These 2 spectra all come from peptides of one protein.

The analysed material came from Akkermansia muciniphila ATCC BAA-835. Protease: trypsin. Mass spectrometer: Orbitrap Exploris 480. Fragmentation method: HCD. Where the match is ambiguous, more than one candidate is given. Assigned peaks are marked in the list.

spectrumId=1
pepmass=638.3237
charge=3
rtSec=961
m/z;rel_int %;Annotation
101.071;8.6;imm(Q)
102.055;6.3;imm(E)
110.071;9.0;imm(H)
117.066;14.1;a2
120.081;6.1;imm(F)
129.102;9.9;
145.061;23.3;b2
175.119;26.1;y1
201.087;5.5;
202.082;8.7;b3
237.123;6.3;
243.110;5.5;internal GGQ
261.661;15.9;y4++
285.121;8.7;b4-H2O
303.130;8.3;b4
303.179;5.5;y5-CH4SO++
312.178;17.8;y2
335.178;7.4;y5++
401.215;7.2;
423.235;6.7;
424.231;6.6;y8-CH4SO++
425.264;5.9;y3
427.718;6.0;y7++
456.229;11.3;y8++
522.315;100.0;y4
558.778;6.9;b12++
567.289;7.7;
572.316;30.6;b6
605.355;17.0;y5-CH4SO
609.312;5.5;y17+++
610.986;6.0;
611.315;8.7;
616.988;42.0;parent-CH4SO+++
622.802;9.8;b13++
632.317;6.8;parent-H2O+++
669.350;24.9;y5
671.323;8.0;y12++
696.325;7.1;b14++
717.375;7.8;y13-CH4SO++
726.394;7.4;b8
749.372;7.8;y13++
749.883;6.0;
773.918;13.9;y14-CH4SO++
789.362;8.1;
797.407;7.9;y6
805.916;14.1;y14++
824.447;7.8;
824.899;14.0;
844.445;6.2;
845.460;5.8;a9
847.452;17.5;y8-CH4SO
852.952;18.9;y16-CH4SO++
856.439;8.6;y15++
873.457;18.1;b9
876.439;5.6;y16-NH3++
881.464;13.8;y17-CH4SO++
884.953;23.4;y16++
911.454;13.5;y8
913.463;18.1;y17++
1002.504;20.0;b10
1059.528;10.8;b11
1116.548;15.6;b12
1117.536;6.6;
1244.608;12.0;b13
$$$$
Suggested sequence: SGGTIRPGFEGGQM(ox)PLHR
Est. probability: 99%
Other contenders: -

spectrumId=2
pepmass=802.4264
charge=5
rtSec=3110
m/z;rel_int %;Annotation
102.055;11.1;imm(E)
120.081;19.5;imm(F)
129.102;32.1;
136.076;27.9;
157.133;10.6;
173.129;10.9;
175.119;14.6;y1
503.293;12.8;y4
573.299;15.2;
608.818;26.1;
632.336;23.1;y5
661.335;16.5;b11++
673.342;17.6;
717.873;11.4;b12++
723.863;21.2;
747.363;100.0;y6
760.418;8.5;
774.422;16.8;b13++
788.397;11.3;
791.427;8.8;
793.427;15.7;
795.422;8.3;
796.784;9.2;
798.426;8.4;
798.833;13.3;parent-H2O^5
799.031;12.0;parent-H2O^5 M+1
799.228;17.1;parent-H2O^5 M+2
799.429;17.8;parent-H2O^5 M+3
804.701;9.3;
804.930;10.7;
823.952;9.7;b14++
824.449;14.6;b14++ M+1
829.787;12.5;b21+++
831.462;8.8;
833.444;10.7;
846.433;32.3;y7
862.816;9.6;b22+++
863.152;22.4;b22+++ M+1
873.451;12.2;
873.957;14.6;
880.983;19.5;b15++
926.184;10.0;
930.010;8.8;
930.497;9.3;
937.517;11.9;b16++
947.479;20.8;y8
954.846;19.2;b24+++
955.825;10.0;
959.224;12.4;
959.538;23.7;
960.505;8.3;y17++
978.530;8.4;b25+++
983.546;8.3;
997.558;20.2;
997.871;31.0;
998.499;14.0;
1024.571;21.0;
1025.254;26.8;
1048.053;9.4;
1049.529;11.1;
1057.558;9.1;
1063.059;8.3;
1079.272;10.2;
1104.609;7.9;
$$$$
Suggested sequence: GFNNTRFQDKILIVNLSQLERVFEAGATVDENTLR
Est. probability: 99%
Other contenders: -

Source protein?
Large ribosomal subunit protein uL15 (rplO, B2UQM8).

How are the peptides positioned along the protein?
SGGTIRPGFEGGQMPLHR (43-60), GFNNTRFQDKILIVNLSQLERVFEAGATVDENTLR (66-100).

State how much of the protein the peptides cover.
The covered part amounts to 53 of 152 residues (35%).